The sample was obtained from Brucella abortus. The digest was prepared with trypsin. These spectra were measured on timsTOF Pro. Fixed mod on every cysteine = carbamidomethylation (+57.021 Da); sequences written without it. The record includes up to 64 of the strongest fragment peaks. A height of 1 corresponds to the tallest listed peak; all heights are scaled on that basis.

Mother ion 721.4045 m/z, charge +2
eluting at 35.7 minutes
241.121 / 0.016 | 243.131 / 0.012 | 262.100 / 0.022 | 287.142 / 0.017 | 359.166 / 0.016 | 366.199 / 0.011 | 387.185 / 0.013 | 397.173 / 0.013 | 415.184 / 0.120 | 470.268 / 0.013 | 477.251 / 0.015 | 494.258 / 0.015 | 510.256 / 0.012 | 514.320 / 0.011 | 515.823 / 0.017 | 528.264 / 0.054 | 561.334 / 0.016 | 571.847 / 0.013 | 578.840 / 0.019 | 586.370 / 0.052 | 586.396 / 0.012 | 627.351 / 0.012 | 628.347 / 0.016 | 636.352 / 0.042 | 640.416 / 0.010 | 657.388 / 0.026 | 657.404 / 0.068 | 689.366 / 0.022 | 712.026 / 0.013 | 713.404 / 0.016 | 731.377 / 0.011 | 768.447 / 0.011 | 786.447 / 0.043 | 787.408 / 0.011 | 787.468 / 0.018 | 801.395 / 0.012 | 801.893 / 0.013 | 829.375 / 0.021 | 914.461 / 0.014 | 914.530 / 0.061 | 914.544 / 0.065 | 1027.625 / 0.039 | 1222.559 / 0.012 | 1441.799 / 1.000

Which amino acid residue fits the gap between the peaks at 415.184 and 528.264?
The observed gap, 113.080, agrees with the residue mass of leucine or isoleucine (L/I), 113.084.

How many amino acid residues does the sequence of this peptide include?
13 residues in total.

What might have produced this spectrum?
GLDEIKEAGQILR
How sure: 99%

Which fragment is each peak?
mz,ion
586.37,y5+
657.40,y6+ +A
786.45,y7+ +E
914.54,y8+ +K
1027.63,y9+ +I
514.32,y9++
578.84,y10++ +E
636.35,y11++ +D
415.18,b4+
528.26,b5+ +I
768.45,y7-H2O+
627.35,y11-H2O++
397.17,b4-H2O+
510.26,b5-H2O+
387.19,a4+
1441.80,prec+